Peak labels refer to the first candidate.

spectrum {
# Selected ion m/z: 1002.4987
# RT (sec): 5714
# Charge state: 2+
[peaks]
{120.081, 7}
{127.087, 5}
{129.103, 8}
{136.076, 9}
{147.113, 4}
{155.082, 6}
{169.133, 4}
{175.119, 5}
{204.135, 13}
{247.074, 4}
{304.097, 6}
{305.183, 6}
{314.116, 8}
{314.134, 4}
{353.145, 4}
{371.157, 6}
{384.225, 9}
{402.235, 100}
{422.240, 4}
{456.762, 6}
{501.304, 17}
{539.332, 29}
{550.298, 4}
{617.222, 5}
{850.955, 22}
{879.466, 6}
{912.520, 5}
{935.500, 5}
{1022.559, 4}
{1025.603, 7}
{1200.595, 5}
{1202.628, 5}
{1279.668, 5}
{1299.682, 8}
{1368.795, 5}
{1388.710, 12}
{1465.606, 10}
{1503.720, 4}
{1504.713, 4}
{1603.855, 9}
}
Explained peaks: 120.08 imm F, 127.09 internal-GP-CO, 129.10 y1-H2O+, 147.11 y1+, 155.08 internal-GP, 204.14 y2+, 247.07 b2+, 304.10 b3+, 305.18 y3+, 384.23 y4-H2O+, 402.24 y4+, 422.24 internal-PPGGL, 501.30 y5+, 550.30 internal-PPGGLQ, 850.96 y16++, 879.47 y17++, 1022.56 y9+, 1279.67 y11+, 1603.86 y15+
Rank 1: N[Deamidated]MGPPGGLQEFNFIVPTGK [99%]
PTMs: deamidation on N1
Molecular formula: C91H138N22O27S
Calculated mass: 2002.9822 Da
Mass error: +0.3 ppm
Explained intensity: 61%
Taxon: Homo sapiens
Precursor neutral mass: 2002.983 Da
Order not fixed by the main ion series: N1-M2, P5-L8, Q9-E10, F11-I14

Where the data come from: Species of origin: Homo sapiens. Conditions of this sample: material: bladder tissue; method: LC-MS/MS, Q Exactive HF. The method of fragmentation was HCD.